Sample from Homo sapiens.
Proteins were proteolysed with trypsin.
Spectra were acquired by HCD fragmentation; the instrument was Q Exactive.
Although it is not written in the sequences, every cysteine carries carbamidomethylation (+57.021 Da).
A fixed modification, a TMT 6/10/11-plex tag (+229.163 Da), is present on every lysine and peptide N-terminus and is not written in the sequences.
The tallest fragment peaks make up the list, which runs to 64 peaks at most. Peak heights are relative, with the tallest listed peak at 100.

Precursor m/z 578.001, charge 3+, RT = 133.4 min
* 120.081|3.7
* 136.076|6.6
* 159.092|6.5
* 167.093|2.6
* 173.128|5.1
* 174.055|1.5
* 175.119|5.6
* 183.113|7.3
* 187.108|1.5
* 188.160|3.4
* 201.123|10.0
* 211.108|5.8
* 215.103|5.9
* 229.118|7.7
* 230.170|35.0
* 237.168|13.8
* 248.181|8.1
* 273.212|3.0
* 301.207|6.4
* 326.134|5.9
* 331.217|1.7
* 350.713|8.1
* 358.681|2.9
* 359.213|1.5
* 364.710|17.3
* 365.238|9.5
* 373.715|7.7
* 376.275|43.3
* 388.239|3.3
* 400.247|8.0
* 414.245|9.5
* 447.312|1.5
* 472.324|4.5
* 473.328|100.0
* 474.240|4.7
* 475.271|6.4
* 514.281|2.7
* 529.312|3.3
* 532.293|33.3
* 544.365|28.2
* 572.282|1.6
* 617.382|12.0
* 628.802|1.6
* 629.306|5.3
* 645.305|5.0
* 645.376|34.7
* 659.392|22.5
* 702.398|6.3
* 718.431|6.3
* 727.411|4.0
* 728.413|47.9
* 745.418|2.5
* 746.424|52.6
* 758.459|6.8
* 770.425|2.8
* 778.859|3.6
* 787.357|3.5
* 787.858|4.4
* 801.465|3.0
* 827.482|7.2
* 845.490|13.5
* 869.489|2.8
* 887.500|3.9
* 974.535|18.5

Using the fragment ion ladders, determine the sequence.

The precursor has m/z 578.001 and charge 3+, which gives a neutral mass of 1730.981 Da.

For the y series, read from the C-terminus and start from water plus a proton (19.018):
y1 376.275: +357.257 = K(+229.16)
y2 473.328: +97.053 = P
y3 544.365: +71.037 = A
y4 659.392: +115.027 = D
y5 758.459: +99.067 = V
y6 887.500: +129.041 = E
Subtracting the last y ion from MH+: 844.49 = unidentified residues

b series read N-terminus first; origin at a proton (1.007):
b1 301.207: +300.200 = A with the terminal +229.16
b2 388.239: +87.032 = S
b3 475.271: +87.032 = S
b4 532.293: +57.022 = G
b5 645.376: +113.083 = L/I
b6 746.424: +101.048 = T
b7 845.490: +99.066 = V
b8 974.535: +129.045 = E

The match is ASSGLTVEVDAPK (calculated mass 1730.982 Da). The masses do not tell L from I, so that choice is not read from the ladders.

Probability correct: 0.99
Ion assignments: 173.128 (TV-28 internal) | 183.113 (TV-18 internal) | 187.108 (VD-28 internal) | 201.123 (TV internal) | 211.108 (VE-18 internal) | 215.103 (VD internal) | 229.118 (VE internal) | 230.170 (tag ion) | 237.168 (y2(2+)) | 273.212 (a1) | 301.207 (b1) | 376.275 (y1) | 388.239 (b2) | 473.328 (y2) | 475.271 (b3) | 514.281 (b4-18) | 532.293 (b4) | 544.365 (y3) | 617.382 (a5) | 645.376 (b5) | 659.392 (y4) | 718.431 (a6) | 728.413 (b6-18) | 746.424 (b6) | 758.459 (y5) | 827.482 (b7-18) | 845.490 (b7) | 869.489 (y6-18) | 887.500 (y6) | 974.535 (b8)